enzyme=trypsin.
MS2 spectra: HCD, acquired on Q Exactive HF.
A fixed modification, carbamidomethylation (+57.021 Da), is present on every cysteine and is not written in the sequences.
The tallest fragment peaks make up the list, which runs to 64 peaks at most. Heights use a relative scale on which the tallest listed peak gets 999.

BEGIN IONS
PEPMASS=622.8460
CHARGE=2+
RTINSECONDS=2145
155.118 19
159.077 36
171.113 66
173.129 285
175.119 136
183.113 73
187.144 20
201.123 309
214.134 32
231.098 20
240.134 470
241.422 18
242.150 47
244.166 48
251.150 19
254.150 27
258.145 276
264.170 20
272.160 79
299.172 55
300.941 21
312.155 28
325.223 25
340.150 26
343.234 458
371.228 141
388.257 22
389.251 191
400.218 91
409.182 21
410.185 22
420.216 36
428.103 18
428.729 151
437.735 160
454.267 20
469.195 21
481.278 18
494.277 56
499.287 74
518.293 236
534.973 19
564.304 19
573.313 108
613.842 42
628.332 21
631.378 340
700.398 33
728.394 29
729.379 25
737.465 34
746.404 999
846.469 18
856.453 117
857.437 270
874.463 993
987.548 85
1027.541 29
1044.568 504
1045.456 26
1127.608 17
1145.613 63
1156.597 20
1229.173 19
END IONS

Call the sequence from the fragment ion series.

The uncharged mass of the precursor at m/z 622.8460 (2+) is 1243.677 Da.

Series: y; read from: C-terminus; start: water plus a proton (19.018):
y1 175.119: +156.101 = R
y(n) 389.251: +214.132 = a gap that fits L/I + T (order open)
y(n) 518.293: +129.042 = E
y(n) 631.378: +113.085 = L/I
y(n) 746.404: +115.026 = D
y(n) 874.463: +128.059 = Q
y(n) 987.548: +113.085 = L/I
y(n) 1044.568: +57.020 = G
y(n) 1145.613: +101.045 = T
Going from the last y ion to the whole peptide (MH+): 99.07 = V

In the b series, reading runs from the N-terminus and begins at a proton (1.007):
b2 201.123: +200.116 = a gap that fits L/I + S, or T + V (order open)
b3 258.145: +57.022 = G
b4 371.228: +113.083 = L/I
b5 499.287: +128.059 = Q

From these steps alone: VTGLQDLE[gap 214.132]R. Read L as L or I.

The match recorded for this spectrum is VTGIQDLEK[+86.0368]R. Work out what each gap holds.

K[+86.0368] accounts for the 214.132 gap (calc. 214.132).
Calculated mass 1243.677 Da; observed 1243.677 Da.

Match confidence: fairly high
Peak annotations: y1 at 175.119, y2 at 389.251, y3 at 518.293, y4 at 631.378, y5 at 746.404, y6 at 874.463, y6^2+ at 437.735, y7 at 987.548, y7^2+ at 494.277, y8 at 1044.568, y9 at 1145.613, y9^2+ at 573.313, b2 at 201.123, b3 at 258.145, b4 at 371.228, b5 at 499.287, y5-H2O at 728.394, y5-NH3 at 729.379, y6-NH3 at 857.437, y6-H2O^2+ at 428.729, y8-NH3 at 1027.541, y9-H2O at 1127.608, y9-H2O^2+ at 564.304, b2-H2O at 183.113, b3-H2O at 240.134, b5-H2O at 481.278, a2 at 173.129, a4 at 343.234, parent-H2O^2+ at 613.842, int. TG at 159.077, int. GI at 171.113, int. IQ at 242.150, int. TGI-H2O at 254.150, int. TGI at 272.160, int. GIQ at 299.172, int. TGIQ at 400.218